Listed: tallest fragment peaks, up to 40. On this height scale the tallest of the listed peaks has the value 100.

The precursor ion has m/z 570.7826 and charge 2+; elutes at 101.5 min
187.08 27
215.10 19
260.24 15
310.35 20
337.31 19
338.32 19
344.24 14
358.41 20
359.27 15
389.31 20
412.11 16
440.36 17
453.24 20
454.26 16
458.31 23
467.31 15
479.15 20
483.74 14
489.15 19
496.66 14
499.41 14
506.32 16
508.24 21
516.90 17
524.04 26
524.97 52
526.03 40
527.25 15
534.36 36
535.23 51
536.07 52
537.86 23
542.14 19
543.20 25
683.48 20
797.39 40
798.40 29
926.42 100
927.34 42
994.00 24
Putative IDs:
1. DVENFFEIK (prob. 0.99)
Chemical formula: C53H77N11O17
Theoretical neutral mass: 1139.5499 Da
Precursor mass error: +0.7 ppm
Intensity explained: 36%
Neutral mass: 1139.551 Da
Peaks accounted for: 926.42: y7, 536.07: y4, 927.34: y7+i, 797.39: y6, 187.08: a2, 458.31: b4, 683.48: y5, 389.31: y3, 215.10: b2, 260.24: y2, 344.24: b3

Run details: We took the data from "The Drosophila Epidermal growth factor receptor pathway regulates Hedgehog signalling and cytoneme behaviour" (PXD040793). The sample material stems from Drosophila melanogaster. Sample details: material: whole larvae; genotype: act-Gal4, Gal80ts > UAS-Ihog-RFP; treatment: RFP-Trap pull-down of Ihog-RFP; time: 18 h transgene expression; extract: RFP-Trap immunoprecipitate. The digesting enzyme was trypsin. The peptide ions were fragmented by CID; the mass spectrometer was LTQ Orbitrap Velos. MS2 resolution: low (0.5 m/z tolerance).